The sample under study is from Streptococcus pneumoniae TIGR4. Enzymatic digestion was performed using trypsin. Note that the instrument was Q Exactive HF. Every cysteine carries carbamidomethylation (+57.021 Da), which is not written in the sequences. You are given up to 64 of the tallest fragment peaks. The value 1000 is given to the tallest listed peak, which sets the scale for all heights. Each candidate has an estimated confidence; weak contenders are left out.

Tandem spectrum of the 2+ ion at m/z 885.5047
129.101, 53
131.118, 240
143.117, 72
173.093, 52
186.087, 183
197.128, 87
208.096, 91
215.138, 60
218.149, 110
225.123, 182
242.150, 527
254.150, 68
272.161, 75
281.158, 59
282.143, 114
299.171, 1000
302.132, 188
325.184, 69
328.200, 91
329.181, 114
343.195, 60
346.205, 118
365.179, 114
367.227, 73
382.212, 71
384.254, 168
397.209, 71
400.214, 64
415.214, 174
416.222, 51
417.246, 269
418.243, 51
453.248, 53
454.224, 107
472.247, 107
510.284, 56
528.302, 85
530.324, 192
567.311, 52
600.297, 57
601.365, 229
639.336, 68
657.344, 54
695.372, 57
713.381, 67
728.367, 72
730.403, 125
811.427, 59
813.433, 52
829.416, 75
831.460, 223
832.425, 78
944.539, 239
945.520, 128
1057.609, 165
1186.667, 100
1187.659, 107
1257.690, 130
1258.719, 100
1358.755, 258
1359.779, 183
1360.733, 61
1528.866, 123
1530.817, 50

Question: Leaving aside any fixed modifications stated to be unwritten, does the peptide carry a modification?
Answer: Modifications to report: none.

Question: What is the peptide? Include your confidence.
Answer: IQGITAEILTEALAQAK
Match confidence: almost certain

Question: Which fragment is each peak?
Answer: b3 = 299.171 | b2 = 242.150 | y4 = 417.246 | y13 = 1358.755 | y9 = 944.539 | y6 = 601.365 | y8 = 831.460 | y5 = 530.324 | int(TAE) = 302.132 | int(QG) = 186.087 | b2-NH3 = 225.123 | y10 = 1057.609 | y12 = 1257.690 | y7 = 730.403 | y15 = 1528.866 | y3 = 346.205 | y3-NH3 = 329.181 | b3-NH3 = 282.143 | y2 = 218.149 | y11 = 1186.667 | y3-H2O = 328.200 | int(IT-H2O) = 197.128 | int(GIT) = 272.161 | int(GIT-H2O) = 254.150 | b7 = 713.381 | y4-NH3 = 400.214 | int(GITA) = 343.195 | int(IT) = 215.138 | b3-H2O = 281.158 | b7-H2O = 695.372 | y1-H2O = 129.101 | b6-NH3 = 567.311 | y8-H2O = 813.433 | int(TA) = 173.093

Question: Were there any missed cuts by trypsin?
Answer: Missed cleavages: none.

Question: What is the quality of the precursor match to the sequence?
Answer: Referenced to the computed m/z of 885.5040, the error is +0.8 ppm.